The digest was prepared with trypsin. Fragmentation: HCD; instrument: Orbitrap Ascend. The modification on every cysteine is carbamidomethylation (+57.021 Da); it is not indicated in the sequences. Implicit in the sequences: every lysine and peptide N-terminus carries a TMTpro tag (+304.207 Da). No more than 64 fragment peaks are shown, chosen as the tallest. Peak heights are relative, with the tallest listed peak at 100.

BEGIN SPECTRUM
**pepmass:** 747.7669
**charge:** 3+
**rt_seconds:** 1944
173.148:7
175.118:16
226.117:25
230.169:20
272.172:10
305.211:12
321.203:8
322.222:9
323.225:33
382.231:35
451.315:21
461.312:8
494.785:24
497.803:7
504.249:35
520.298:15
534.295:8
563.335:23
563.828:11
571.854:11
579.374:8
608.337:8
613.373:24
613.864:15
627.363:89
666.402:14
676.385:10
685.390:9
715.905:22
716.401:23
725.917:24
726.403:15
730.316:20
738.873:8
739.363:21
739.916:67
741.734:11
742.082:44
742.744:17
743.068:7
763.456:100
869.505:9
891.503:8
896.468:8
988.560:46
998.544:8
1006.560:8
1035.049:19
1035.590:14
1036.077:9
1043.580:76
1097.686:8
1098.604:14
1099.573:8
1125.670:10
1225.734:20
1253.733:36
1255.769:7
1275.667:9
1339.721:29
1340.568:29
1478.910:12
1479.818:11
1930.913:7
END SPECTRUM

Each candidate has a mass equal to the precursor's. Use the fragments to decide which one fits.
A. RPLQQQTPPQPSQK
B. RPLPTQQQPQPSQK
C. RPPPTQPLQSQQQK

B = RPLPTQQQPQPSQK. b and y ions matched to peaks: 11 for A, 13 for B and 3 for C.

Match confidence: confident, 99%
Assignments:
y1	451.32
y2	579.37
y3	666.40
y4	763.46
y4^2	382.23
y5	891.50
y6	988.56
y6^2	494.79
b1	461.31
b7	1125.67
b7^2	563.34
b8	1253.73
b8^2	627.36
b10^2	739.92
y7-18	1098.60
prec-17^3	742.08
int(QP)	226.12
whole tag	305.21